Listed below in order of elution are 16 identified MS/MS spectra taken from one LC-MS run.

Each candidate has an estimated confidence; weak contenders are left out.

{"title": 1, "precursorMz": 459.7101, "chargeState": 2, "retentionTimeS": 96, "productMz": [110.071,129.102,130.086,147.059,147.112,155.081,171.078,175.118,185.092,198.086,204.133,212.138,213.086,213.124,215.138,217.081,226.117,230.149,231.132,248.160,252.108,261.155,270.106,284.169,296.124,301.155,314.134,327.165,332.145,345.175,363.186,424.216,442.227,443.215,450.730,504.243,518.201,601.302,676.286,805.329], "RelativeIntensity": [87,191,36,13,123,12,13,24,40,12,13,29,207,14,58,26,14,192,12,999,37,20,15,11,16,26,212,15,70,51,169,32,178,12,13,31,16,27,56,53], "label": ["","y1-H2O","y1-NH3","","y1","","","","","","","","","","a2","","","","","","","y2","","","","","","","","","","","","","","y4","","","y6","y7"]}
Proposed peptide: IEGDNENK, good

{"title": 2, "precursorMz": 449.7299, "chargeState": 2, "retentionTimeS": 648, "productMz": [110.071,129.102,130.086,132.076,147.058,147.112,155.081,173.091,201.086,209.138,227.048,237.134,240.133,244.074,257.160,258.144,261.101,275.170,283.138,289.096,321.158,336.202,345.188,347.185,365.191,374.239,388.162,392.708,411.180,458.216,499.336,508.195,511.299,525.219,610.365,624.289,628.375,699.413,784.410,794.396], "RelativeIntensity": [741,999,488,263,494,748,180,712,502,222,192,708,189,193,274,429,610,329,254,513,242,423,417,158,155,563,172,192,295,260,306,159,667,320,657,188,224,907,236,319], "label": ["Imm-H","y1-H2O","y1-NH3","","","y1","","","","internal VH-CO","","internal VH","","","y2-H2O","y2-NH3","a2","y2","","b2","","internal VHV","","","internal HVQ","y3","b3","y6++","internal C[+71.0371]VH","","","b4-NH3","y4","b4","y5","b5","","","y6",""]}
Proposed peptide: NC[+71.0371]VHVQK, good

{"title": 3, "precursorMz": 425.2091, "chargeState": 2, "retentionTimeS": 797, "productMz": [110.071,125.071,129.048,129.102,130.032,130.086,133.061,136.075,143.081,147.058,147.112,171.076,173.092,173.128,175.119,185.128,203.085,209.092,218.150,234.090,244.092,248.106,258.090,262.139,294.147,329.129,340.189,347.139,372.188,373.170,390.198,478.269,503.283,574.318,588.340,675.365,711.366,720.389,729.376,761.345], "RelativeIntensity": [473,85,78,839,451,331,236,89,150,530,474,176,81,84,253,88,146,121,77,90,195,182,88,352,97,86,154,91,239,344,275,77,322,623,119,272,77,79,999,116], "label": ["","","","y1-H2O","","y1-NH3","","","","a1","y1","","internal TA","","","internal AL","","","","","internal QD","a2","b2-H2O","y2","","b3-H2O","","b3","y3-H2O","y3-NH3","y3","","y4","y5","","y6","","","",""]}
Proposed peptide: C[+71.0371]TALQDK, good

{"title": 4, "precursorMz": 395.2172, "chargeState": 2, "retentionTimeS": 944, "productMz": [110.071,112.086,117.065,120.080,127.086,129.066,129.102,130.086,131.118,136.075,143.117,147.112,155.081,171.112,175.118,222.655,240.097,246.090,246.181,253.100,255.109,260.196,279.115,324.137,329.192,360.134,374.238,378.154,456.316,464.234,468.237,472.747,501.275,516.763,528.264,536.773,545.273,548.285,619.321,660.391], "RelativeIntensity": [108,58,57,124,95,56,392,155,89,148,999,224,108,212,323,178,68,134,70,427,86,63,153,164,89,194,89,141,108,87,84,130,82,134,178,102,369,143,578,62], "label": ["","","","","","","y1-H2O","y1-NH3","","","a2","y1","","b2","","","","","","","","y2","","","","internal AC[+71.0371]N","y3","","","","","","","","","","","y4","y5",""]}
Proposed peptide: AVAC[+71.0371]NIK, good

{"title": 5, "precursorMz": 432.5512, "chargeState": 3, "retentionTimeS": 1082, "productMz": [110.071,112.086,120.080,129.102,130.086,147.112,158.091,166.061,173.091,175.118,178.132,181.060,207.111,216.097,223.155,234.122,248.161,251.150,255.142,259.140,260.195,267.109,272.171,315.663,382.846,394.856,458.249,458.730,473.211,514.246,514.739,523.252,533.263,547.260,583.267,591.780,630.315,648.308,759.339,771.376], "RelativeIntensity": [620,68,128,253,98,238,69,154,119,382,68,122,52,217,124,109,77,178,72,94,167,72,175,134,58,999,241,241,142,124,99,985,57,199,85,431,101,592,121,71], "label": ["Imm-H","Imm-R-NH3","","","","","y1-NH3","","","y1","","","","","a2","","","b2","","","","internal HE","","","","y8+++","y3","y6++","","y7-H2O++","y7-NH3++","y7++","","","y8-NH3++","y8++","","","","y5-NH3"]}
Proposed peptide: LHEQC[+71.0371]RPWR, good

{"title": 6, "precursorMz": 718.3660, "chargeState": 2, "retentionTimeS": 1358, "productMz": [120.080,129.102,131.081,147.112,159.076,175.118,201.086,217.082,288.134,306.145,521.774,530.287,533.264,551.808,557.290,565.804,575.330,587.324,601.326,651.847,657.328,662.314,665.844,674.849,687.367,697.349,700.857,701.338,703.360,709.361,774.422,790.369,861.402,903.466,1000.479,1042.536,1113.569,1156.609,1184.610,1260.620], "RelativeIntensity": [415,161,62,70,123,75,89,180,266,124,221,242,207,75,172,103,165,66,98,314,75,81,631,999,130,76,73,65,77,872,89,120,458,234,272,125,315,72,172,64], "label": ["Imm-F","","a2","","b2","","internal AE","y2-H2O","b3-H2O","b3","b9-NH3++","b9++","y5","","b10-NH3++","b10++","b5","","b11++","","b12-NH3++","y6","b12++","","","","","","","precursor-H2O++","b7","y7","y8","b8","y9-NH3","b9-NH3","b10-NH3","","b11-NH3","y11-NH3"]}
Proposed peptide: ASFLRAQERAAES, firm

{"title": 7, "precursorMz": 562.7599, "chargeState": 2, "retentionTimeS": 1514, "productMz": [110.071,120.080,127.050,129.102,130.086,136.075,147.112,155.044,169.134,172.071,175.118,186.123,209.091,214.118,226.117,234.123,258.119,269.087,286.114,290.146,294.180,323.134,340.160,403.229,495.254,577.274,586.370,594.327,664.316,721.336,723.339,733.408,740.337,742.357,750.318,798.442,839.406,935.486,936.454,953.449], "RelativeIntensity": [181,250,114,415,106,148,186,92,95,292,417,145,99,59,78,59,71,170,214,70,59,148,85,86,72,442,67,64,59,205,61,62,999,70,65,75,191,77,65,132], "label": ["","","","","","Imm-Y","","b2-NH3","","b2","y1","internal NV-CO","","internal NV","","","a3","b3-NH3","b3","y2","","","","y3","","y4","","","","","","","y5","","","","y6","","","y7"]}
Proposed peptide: GNNVYC[+71.0371]LDR, good

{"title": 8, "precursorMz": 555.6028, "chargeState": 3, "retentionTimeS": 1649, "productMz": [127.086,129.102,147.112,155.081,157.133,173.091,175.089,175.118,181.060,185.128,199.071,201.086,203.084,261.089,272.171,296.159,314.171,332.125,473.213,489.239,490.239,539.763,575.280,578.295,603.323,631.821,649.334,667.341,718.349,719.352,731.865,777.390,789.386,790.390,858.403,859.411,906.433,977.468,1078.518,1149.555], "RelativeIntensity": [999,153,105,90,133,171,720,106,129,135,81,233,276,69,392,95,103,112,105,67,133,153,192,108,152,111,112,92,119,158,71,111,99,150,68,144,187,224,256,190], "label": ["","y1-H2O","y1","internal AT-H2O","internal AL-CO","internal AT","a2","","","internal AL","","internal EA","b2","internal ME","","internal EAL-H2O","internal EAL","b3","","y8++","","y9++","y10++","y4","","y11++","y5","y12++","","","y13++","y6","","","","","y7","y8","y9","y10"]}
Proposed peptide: AMEALATAEQAC[+71.0371]KEK, good

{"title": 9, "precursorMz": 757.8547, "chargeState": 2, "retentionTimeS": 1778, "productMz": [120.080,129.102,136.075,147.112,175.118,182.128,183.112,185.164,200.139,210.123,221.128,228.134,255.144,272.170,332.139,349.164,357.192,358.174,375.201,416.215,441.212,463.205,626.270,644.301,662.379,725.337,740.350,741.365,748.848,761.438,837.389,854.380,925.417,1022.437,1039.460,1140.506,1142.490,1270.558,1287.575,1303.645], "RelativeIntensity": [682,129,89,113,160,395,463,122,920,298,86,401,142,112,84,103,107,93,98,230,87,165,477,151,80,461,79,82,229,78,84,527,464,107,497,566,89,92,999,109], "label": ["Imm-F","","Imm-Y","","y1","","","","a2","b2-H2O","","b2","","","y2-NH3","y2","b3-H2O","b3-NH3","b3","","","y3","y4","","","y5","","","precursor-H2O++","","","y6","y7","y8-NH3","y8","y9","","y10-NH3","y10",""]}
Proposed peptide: QVFTNAEVYNC[+71.0371]R, good

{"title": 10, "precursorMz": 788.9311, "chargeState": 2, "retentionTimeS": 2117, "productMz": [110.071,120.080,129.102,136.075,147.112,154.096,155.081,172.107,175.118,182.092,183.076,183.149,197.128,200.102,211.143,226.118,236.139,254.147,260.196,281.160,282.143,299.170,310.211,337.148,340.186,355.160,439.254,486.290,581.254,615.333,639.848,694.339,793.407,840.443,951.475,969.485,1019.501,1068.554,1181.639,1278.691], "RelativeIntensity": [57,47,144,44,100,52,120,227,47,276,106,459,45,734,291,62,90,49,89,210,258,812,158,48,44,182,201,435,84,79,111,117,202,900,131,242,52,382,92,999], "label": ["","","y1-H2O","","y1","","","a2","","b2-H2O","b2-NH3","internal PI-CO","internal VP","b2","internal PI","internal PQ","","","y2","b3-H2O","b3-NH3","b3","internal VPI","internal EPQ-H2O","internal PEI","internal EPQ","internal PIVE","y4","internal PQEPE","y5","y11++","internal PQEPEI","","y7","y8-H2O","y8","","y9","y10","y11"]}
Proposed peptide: QAVPIVEPQEPEIK, firm

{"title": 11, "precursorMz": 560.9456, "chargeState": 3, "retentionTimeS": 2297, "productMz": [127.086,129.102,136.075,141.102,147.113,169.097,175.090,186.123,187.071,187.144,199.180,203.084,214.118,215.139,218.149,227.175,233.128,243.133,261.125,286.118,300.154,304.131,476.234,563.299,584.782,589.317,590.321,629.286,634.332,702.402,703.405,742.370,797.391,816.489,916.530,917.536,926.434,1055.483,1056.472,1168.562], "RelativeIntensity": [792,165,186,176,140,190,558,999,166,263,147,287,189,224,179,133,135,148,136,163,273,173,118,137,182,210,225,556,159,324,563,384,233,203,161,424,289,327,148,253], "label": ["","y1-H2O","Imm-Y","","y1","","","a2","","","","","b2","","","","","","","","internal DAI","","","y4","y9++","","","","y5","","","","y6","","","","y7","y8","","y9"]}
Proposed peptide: NVDAILEEYANC[+71.0371]KK, good

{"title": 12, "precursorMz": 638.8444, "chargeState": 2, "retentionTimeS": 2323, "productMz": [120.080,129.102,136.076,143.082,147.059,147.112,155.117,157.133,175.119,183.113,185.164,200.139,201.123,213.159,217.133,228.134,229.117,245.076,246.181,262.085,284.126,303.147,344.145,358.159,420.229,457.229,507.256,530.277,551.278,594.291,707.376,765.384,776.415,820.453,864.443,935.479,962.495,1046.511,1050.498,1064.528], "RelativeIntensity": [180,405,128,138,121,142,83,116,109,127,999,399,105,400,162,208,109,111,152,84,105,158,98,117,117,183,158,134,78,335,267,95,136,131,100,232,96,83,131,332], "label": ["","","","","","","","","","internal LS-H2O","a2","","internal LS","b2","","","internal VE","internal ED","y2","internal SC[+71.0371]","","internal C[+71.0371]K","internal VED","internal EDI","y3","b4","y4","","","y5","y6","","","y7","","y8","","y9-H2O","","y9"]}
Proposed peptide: LVEDILSSC[+71.0371]KV, good

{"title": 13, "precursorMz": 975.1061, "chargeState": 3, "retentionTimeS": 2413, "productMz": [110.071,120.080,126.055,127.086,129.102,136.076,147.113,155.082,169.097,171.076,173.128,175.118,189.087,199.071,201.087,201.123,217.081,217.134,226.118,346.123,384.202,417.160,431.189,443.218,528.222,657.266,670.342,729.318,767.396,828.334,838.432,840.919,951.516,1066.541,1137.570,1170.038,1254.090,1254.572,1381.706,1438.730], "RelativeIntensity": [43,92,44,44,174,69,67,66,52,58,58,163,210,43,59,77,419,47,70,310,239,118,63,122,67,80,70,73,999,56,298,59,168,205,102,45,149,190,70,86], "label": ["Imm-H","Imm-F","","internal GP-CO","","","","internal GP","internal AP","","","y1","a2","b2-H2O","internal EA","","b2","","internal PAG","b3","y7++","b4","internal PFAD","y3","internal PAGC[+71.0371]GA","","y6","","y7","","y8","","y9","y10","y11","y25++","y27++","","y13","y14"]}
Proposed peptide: SEEAPAGC[+71.0371]GAEGGGPGSGPFADLAPGAVHMR, good

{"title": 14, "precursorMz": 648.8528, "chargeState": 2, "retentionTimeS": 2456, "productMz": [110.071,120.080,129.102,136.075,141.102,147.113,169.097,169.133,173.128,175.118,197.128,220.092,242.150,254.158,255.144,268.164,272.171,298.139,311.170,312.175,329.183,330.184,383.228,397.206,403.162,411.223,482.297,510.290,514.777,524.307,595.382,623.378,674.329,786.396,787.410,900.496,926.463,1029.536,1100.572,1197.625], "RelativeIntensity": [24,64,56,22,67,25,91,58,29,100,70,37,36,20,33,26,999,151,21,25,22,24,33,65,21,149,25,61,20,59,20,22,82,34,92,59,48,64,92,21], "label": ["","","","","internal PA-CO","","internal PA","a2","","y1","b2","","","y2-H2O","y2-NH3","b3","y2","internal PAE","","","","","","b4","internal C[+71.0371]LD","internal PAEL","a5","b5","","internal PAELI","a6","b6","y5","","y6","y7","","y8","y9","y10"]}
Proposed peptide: VPAELIC[+71.0371]LDPR, good

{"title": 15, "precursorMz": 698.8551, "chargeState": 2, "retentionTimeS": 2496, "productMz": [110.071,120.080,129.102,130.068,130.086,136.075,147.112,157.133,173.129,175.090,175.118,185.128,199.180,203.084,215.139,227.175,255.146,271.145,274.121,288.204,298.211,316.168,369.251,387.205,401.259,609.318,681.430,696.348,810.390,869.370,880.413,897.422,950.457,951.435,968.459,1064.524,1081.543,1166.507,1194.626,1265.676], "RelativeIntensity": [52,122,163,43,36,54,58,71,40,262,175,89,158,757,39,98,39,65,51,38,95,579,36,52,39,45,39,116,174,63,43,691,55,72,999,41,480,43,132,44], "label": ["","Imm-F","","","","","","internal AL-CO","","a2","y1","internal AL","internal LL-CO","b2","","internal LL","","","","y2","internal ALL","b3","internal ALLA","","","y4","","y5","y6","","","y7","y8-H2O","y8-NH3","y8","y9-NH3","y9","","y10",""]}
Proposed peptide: MALLASNSC[+71.0371]FIR, good

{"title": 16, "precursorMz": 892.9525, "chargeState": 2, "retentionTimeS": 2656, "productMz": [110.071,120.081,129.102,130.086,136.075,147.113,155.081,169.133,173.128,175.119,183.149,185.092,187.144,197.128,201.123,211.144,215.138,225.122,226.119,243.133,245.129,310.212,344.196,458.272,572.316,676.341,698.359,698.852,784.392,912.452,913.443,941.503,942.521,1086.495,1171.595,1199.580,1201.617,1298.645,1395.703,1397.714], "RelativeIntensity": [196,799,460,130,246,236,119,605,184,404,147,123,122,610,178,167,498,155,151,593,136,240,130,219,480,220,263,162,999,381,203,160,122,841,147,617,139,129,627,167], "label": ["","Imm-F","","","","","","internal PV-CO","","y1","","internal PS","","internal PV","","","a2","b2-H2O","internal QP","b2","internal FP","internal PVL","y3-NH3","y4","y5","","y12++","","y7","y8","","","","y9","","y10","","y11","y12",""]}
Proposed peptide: ELFPVLC[+71.0371]QPDNPSVR, good

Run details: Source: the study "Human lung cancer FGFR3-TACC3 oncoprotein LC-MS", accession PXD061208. The sample was taken from Homo sapiens. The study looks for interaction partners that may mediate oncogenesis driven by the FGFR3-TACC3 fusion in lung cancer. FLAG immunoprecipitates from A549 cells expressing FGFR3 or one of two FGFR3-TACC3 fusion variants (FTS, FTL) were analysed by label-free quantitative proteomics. Experimental condition: strain: A549; material: cell lysate immunoprecipitate; genotype: FGFR3 overexpression; extract: anti-FLAG immunoprecipitation. Enzyme used for proteolysis: trypsin. Instrument: Orbitrap Exploris 480; fragmentation: HCD.